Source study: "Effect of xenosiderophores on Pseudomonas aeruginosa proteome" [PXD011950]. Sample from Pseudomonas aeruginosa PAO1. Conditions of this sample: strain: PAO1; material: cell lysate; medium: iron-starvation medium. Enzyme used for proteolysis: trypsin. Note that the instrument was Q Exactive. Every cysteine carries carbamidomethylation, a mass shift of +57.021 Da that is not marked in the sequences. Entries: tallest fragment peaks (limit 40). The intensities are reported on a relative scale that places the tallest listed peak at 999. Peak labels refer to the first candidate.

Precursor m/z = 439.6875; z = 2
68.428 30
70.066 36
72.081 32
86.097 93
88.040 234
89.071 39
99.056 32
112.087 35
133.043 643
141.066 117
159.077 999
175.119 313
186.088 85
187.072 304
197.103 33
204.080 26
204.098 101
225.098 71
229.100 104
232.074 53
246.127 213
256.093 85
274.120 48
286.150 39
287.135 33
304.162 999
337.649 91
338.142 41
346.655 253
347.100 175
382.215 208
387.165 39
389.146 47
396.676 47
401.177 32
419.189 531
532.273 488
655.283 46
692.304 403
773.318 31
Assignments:
| m/z | ion |
|---|---|
| 175.119 | y1 |
| 304.162 | y2 |
| 419.189 | y3 |
| 532.273 | y4 |
| 692.304 | y5 |
| 346.655 | y5^2 |
| 187.072 | b2 |
| 347.100 | b3 |
| 286.150 | y2-18 |
| 287.135 | y2-17 |
| 401.177 | y3-18 |
| 337.649 | y5-18^2 |
| 338.142 | y5-17^2 |
| 88.040 | a1 |
| 159.077 | a2 |
| 204.080 | int AC-28 |
| 232.074 | int AC |
| 246.127 | int CL-28 |
| 274.120 | int CL |
| 389.146 | int CLD |
| 86.097 | Imm-L/I |
| 112.087 | Imm-R-17 |
| 133.043 | Imm-C(cam) |
Suggested sequence: DACLDER (near certain, 99%)
Formula: C33H55N11O15S; Calculated mass: 877.3600 Da; Error: +0.5 ppm; Bonds covered: 5 of 6; Source protein: Probable ATP-binding component of ABC transporter (PA4223, Q9HWG6); Protein positions: 441-447; Protein's organism: Pseudomonas aeruginosa; Order not fixed by the main ion series: D1-A2